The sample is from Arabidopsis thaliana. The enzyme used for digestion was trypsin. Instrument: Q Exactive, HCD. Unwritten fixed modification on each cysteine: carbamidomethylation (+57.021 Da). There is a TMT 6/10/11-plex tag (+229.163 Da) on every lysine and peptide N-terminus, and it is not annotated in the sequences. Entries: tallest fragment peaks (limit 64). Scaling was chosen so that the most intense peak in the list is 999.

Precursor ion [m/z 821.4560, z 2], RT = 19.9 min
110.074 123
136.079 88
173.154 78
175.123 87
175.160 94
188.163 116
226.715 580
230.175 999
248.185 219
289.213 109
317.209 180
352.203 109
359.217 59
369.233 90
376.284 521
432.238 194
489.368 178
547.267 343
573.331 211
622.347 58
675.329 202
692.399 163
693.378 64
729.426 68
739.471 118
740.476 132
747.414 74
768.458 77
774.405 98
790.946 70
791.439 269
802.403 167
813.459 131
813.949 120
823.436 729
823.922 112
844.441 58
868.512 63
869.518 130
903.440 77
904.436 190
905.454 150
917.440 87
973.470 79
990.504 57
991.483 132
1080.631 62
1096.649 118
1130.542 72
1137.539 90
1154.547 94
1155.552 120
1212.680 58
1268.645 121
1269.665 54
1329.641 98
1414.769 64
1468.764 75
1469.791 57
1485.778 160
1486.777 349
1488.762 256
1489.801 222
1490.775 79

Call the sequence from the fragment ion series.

The neutral mass of the precursor (m/z 821.4560, 2+) is 1640.897 Da.

y-ion ladder, read starting at the C-terminus, from H2O plus a proton (19.018):
y1 376.284: +357.266 = K(+229.16)
y2 489.368: +113.084 = L/I
y4 739.471: +250.103 = maybe S + Y; order not shown
y5 868.512: +129.041 = E
Interval from the last y ion to the full peptide (MH+): 773.39 = an open gap

We read the b series from the N-terminus, starting from a proton (1.007):
b1 317.209: +316.202 = S with the terminal +229.16
b2 432.238: +115.029 = D
b3 547.267: +115.029 = D
b4 675.329: +128.062 = Q
b5 774.405: +99.076 = V
b6 903.440: +129.035 = E

Result: SDDQVE(250.103 Da)LK, incomplete where a mass is shown. Any L could be I.

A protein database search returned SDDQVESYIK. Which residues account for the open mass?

SY weighs 250.095, for the gap of 250.103.
Its calculated mass is 1640.866 Da, and the precursor gives 1640.897.

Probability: 99%
Fragment annotation: 136.079 immonium Y | 230.175 cleaved tag | 289.213 a1 | 317.209 b1 | 376.284 y1 | 432.238 b2 | 489.368 y2 | 547.267 b3 | 675.329 b4 | 739.471 y4 | 774.405 b5 | 868.512 y5 | 903.440 b6